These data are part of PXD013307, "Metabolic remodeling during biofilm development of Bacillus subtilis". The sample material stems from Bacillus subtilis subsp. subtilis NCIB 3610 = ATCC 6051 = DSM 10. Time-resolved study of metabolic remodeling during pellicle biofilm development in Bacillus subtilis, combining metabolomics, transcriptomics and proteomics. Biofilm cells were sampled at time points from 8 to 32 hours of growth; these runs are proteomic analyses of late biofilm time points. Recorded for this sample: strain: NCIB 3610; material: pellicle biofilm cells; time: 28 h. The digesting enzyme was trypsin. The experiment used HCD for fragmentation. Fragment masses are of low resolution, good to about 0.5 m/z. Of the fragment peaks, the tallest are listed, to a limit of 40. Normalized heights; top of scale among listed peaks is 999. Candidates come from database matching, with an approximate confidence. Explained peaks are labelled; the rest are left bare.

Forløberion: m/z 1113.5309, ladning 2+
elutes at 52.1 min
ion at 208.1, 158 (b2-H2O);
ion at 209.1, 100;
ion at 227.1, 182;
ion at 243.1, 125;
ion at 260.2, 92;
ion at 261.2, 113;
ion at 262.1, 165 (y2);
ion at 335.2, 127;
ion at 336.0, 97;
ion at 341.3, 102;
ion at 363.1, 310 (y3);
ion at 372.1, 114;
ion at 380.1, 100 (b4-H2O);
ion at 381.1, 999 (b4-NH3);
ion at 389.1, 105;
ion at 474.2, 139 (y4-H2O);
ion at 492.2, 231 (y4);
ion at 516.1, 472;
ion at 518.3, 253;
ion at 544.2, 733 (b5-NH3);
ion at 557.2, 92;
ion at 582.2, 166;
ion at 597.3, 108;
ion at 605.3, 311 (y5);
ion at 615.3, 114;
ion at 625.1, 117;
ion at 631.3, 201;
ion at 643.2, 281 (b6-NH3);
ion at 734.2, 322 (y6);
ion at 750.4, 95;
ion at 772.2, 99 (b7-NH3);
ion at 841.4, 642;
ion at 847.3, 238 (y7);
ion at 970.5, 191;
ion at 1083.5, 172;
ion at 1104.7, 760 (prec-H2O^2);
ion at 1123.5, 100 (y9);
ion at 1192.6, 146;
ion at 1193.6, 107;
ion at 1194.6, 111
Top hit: QPGDYVEQGEYLLELETDK
Certainty: strong, 90%
Calculated mass: 2225.0376 Da
Precursor mass error: +4.3 ppm
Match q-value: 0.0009
Species: Bacillus subtilis
Precursor neutral mass: 2225.047 Da
Residues the ladder does not order: Q1-E10, Y11-L12, D18-K19